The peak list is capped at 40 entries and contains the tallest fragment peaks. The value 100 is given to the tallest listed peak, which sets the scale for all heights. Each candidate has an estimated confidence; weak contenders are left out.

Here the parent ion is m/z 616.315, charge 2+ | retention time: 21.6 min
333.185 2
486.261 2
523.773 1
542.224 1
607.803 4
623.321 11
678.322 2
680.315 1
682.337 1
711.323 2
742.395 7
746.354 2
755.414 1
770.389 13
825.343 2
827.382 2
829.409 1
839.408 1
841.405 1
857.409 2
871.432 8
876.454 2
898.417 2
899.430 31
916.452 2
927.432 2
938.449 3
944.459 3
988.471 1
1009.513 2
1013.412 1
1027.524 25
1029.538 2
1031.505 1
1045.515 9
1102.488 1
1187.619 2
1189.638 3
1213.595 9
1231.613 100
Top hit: SLREHFEKW
Est. probability: 99%
Other candidates: none in contention
Mods: none | Calculated monoisotopic mass: 1230.6146 Da | Protein's organism: Homo sapiens | Precursor neutral mass: 1230.615 Da | Order taken from the database: S1-L2, R3-E4
Fragment matches: 333.185 y2, 486.261 b4, 607.803 precursor-NH3(2+), 623.321 b5, 742.395 a6, 746.354 y5, 770.389 b6, 871.432 a7, 899.430 b7, 1009.513 b8-H2O, 1027.524 b8, 1031.505 y7, 1231.613 precursor

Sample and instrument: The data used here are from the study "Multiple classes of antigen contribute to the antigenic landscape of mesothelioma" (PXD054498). The sample analysed here came from Homo sapiens. Experimental condition: material: pleural effusion cells; clinical group: epithelioid malignant pleural mesothelioma; extract: HLA class I peptides (W6/32 immunoprecipitation). Note that the peptides were measured with no protease digestion. Acquired on Bruker Daltonics timsTOF series.